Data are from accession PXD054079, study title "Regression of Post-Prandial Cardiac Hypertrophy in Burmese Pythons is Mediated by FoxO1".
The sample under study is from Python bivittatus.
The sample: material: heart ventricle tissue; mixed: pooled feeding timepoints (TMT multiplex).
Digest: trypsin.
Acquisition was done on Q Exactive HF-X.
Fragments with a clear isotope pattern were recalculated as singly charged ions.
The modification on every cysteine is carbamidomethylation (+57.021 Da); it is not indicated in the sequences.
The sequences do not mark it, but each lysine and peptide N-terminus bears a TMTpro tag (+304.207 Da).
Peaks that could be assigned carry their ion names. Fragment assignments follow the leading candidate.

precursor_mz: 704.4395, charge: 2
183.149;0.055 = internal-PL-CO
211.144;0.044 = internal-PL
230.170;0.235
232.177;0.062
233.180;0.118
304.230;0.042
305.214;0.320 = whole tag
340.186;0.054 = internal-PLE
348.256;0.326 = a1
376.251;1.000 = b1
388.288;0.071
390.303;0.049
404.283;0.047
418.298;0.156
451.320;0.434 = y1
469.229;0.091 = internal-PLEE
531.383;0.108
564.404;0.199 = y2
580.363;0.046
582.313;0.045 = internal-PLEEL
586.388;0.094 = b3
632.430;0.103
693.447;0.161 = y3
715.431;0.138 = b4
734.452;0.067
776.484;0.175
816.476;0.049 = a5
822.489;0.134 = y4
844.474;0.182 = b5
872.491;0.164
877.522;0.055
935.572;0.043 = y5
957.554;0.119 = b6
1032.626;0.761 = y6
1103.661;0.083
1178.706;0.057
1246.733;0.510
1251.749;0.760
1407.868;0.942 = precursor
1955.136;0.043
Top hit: APLEELK
Assignment confidence: firm
Also possible: nothing close
Mods: only the fixed ones | Chemical formula: C52[13C]14H112N10[15N]4O18 | Intensity explained: 64% | Bond coverage: 6 of 6 | Source protein: Pre-B-cell leukemia transcription factor-interacting protein 1 (PBXIP1, A0A9F2RAF1) | Location: 395-401 | Species: Python bivittatus | Order not shown by the fragments: none